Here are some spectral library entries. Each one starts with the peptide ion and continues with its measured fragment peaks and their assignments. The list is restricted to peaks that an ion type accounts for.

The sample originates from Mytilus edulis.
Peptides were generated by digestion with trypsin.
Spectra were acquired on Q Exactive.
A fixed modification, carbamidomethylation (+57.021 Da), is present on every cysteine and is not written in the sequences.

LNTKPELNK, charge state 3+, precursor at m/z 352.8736
  728.425, 51 y6
  600.334, 338 y5
  583.306, 30 y5-NH3
  503.284, 30 y4
  472.260, 28 y8(2+)
  463.750, 42 y8-NH3(2+)
  454.230, 44 PELN internal
  374.239, 63 y3
  340.186, 64 PEL internal
  300.670, 32 y5(2+)
  261.155, 96 y2
  244.128, 37 y2-NH3
  230.150, 42 TK internal
  228.134, 39 b2
  227.102, 93 PE internal
  216.097, 30 NT internal
  212.139, 22 TK-H2O internal
  211.107, 27 b2-NH3
  209.092, 22 PE-H2O internal
  200.139, 44 a2
  199.107, 23 PE-CO internal
  188.102, 47 NT-CO internal
  147.113, 165 y1
  130.086, 125 y1-NH3
  129.102, 661 y1-H2O
  102.055, 39 imm E
  87.055, 52 imm N
  86.097, 999 imm L/I
  84.081, 376 imm K-NH3
  84.045, 132 imm E-H2O
  74.061, 45 y1(2+)
Confidence in the match: high, 99%

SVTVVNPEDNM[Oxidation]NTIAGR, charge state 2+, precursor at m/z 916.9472
  1446.645, 107 y13
  1382.661, 222 y13-CH4SO
  1347.583, 439 y12
  1283.598, 594 y12-CH4SO
  1233.546, 999 y11
  1169.552, 927 y11-CH4SO
  943.463, 91 y9-CH4SO
  892.429, 234 y8
  828.426, 264 y8-CH4SO
  631.343, 60 y6
  617.274, 266 y11(2+)
  486.290, 87 b5
  416.262, 63 y4
  387.223, 327 b4
  369.211, 763 b4-H2O
  303.177, 232 y3
  288.155, 397 b3
  270.144, 673 b3-H2O
  232.139, 77 y2
  201.123, 293 VT internal
  187.107, 280 b2
  183.111, 63 VT-H2O internal
  175.118, 44 y1
  173.128, 103 VT-CO internal
  159.113, 105 a2
Confidence in the match: high, 99%

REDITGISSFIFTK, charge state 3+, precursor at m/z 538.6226
  854.444, 33 b8-H2O
  829.445, 410 y7
  785.410, 143 b7
  757.418, 164 a7
  742.410, 133 y6
  672.329, 999 b6
  655.382, 129 y5
  654.319, 113 b6-H2O
  644.332, 152 a6
  615.308, 46 b5
  514.261, 125 b4
  508.310, 131 y4
  435.221, 51 ISSF internal
  401.177, 462 b3
  395.228, 339 y3
  322.139, 54 SSF internal
  304.128, 135 SSF-H2O internal
  299.152, 139 b5-H2O(2+)
  261.158, 53 FI internal
  258.144, 36 GIS internal
  249.122, 27 b4-NH3(2+)
  248.159, 141 y2
  235.107, 48 SF internal
  233.165, 50 FI-CO internal
  215.138, 33 IT internal
  207.114, 30 SF-CO internal
  201.122, 63 IS internal
  187.144, 57 IT-CO internal
  183.113, 22 IS-H2O internal
  147.112, 109 y1
  130.086, 30 y1-NH3
  129.102, 132 y1-H2O
  120.080, 341 imm F
Confidence in the match: high, 99%

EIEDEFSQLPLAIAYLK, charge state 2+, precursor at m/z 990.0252
  1216.735, 498 y11
  1129.700, 69 y10
  1112.673, 53 y10-NH3
  1001.639, 269 y9
  978.403, 59 b8
  888.554, 999 y8
  850.352, 49 b7
  745.306, 64 b6-H2O
  678.416, 130 y6
  629.362, 225 PLAIAY internal
  607.377, 150 y5
  598.234, 153 b5-H2O
  494.294, 368 y4
  487.203, 60 b4
  469.191, 193 b4-H2O
  466.299, 150 PLAIA internal
  423.259, 135 y3
  395.263, 151 LPLA internal
  374.119, 197 EDE internal
  356.107, 133 EDE-H2O internal
  354.165, 79 b3-H2O
  348.192, 69 IAY internal
  282.180, 165 PLA internal
  260.196, 133 y2
  245.075, 294 ED internal
  243.133, 85 b2
  235.107, 43 FS internal
  225.123, 155 b2-H2O
  217.080, 57 ED-CO internal
  216.097, 37 SQ internal
  215.139, 390 a2
  211.143, 70 LP internal
  207.112, 43 FS-CO internal
  147.112, 54 y1
  136.075, 139 imm Y
Confidence in the match: high, 99%

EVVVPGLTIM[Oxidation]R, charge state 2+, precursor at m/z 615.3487
  1001.571, 27 y9
  902.507, 87 y8
  838.513, 94 y8-CH4SO
  803.438, 501 y7
  739.443, 999 y7-CH4SO
  706.383, 74 y6
  642.387, 73 y6-CH4SO
  536.287, 42 y4
  472.286, 16 y4-CH4SO
  402.223, 153 y7(2+)
  370.225, 58 y7-CH4SO(2+)
  369.210, 21 PGLT internal
  328.185, 313 b3
  310.175, 114 b3-H2O
  268.163, 26 PGL internal
  229.117, 581 b2
  211.106, 72 b2-H2O
  201.122, 289 a2
  199.143, 26 VV internal
  197.127, 18 VP internal
  175.118, 104 y1
  171.148, 29 VV-CO internal
  155.080, 47 PG internal
  112.087, 15 imm R-NH3
  102.055, 70 a1
  86.096, 323 imm L/I
Confidence in the match: high, 99%